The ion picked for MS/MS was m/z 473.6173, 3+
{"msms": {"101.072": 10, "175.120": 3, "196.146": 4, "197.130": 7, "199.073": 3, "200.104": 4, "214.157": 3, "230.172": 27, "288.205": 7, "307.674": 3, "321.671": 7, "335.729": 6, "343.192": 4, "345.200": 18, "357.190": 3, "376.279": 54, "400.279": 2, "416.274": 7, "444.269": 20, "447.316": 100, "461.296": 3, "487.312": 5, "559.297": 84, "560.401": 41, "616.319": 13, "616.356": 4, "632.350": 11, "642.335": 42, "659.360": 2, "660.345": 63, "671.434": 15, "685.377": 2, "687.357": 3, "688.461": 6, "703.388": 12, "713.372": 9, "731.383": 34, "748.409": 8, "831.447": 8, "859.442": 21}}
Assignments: Imm-Q at 101.072, internal-AQ at 200.104, cleaved tag at 230.172, b1 at 345.200, y1 at 376.279, a2 at 416.274, b2 at 444.269, y2 at 447.316, b3 at 559.297, y3 at 560.401, a4 at 632.350, b4-H2O at 642.335, b4 at 660.345, y4-NH3 at 671.434, y4 at 688.461, a5 at 703.388, b5-H2O at 713.372, b5 at 731.383, a6 at 831.447, b6 at 859.442
Rank 1: [TMT6plex]-DVDTAQLAK[TMT6plex] (prob. 0.99)
Calculated monoisotopic mass: 1417.8182 Da; Precursor error: +8.3 ppm; Matched intensity: 87%; Bond coverage: 8 of 8; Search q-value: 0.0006; Organism: Desulfitobacterium hafniense; Precursor neutral mass: 1417.830 Da

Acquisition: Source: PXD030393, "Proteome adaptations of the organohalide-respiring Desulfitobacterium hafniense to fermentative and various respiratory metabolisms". The sample originates from Desulfitobacterium hafniense DCB-2. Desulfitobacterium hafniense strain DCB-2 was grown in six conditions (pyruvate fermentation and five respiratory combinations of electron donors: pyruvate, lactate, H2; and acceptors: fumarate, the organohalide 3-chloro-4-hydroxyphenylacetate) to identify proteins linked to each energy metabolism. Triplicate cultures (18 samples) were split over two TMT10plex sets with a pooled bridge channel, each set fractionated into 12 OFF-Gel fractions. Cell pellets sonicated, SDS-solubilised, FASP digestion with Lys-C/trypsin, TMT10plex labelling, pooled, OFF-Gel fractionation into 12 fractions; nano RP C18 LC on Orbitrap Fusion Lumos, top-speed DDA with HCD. Experimental condition: strain: DCB-2; material: cells; extract: OFF-Gel peptide fraction; fraction: 01. Digestion protease: trypsin. MS instrument: Orbitrap Fusion Lumos | fragmentation: HCD.